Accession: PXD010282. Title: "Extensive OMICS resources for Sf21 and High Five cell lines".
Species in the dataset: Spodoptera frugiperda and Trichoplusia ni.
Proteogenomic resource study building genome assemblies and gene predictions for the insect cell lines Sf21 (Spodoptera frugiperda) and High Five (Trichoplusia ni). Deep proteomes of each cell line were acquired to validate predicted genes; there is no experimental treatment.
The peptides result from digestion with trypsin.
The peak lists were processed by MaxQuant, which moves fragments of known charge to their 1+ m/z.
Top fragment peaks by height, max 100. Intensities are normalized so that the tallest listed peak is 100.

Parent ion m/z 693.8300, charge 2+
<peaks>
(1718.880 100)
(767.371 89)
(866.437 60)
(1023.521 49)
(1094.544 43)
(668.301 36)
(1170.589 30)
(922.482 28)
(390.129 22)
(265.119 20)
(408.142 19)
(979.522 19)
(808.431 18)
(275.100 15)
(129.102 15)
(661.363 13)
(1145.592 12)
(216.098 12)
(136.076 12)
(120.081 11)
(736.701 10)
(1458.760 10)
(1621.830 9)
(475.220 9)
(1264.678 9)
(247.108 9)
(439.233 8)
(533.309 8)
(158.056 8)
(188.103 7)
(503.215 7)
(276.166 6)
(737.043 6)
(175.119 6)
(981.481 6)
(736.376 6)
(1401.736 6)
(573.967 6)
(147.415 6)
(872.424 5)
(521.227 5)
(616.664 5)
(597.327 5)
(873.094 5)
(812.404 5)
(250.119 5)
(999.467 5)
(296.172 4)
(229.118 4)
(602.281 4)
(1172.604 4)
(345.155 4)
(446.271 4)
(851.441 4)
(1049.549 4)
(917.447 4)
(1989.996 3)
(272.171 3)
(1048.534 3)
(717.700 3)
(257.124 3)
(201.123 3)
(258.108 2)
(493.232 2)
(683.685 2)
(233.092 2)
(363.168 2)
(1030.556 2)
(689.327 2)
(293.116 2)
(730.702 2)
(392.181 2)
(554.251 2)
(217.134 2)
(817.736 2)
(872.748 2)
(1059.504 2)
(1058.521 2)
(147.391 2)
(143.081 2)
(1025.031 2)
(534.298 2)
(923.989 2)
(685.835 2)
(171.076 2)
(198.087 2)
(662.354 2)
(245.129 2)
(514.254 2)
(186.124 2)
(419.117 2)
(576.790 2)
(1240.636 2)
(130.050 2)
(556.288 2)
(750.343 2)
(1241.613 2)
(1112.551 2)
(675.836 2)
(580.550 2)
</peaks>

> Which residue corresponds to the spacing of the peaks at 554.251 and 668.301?
For a gap of 114.050, the match is asparagine (N), with residue mass 114.043.

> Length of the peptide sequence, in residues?
11 residues.

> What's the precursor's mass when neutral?
1385.645 Da = 2 × (m/z − 1.00728).

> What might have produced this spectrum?
EYDLVVNDYTR 99%

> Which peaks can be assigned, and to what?
imm. Y 136.076, y1 175.119, internal DL-28 201.123, internal DL 229.118, a2 265.119, b2-18 275.100, y2 276.166, b2 293.116, b3-18 390.129, internal YDL 392.181, b3 408.142, y3 439.233, a4 493.232, b4-18 503.215, b4 521.227, y4 554.251, b5-18 602.281, y5 668.301, y6-17 750.343, y6 767.371, y7 866.437, y8 979.522, y9 1094.544